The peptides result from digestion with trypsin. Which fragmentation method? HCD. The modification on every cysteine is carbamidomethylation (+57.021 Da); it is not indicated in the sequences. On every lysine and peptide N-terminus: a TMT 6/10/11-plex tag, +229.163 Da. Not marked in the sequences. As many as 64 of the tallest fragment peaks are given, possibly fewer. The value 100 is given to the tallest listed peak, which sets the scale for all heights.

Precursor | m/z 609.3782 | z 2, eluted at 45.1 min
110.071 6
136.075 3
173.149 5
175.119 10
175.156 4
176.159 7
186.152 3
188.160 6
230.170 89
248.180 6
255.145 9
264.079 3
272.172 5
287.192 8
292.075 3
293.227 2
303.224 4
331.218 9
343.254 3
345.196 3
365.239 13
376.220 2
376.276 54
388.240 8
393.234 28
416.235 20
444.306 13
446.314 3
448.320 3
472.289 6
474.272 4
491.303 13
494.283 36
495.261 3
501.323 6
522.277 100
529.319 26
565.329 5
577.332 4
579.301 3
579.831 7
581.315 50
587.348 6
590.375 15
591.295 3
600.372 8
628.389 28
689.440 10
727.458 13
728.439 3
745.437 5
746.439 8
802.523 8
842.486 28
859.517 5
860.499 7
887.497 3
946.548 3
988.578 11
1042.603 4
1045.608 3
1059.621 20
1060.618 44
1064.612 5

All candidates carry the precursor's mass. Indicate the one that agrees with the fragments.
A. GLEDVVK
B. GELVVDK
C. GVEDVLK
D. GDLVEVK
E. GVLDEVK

It is B, GELVVDK.

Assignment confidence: 99%
Assigned peaks: intact tag (230.170), b1 (287.192), y1 (376.276), a2 (388.240), b2 (416.235), y2-NH3 (474.272), y2 (491.303), a3 (501.323), b3 (529.319), y3 (590.375), parent-H2O^2 (600.372), b4 (628.389), y4 (689.440), b5 (727.458), y5 (802.523), b6 (842.486)